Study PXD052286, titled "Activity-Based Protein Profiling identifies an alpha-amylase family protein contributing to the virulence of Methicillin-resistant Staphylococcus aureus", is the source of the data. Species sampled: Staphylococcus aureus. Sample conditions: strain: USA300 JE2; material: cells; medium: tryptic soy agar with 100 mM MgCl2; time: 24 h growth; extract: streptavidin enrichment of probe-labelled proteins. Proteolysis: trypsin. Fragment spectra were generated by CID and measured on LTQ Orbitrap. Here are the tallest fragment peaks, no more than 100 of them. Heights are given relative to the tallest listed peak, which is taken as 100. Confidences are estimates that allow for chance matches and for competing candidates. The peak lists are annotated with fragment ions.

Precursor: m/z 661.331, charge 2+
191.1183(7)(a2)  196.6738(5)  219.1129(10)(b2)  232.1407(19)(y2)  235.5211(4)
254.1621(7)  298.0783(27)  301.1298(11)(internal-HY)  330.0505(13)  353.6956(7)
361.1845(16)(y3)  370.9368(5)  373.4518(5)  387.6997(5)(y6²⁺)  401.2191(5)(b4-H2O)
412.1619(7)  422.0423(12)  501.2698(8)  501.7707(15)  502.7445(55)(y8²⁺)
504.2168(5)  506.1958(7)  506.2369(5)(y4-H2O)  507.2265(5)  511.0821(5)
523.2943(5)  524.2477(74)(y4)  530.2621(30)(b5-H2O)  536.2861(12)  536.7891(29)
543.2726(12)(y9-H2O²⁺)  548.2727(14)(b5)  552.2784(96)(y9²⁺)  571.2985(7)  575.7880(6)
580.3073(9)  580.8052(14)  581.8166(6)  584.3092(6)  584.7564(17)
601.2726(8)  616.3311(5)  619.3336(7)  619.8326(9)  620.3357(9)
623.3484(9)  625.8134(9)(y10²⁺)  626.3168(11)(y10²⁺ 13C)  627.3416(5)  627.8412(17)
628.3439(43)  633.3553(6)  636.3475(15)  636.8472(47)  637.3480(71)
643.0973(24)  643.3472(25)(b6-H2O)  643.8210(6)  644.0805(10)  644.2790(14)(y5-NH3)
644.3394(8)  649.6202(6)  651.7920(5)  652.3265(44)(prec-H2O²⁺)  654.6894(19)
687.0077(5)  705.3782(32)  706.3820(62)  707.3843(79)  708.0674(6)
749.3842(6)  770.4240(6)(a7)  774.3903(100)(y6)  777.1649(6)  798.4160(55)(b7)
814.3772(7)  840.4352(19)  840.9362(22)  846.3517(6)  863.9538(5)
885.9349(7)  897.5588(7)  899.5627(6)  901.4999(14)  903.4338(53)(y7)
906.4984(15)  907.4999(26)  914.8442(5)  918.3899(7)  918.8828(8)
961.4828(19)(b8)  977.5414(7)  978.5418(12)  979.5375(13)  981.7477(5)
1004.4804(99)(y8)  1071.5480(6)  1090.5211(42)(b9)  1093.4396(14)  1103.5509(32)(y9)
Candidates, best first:
1. AFVTEIHYEGR: 99%
Chemical formula: C60H88N16O18; Share of listed intensity explained: 47%; Observed mass: 1320.647 Da; Residues the ladder does not order: I6-H7, G10-R11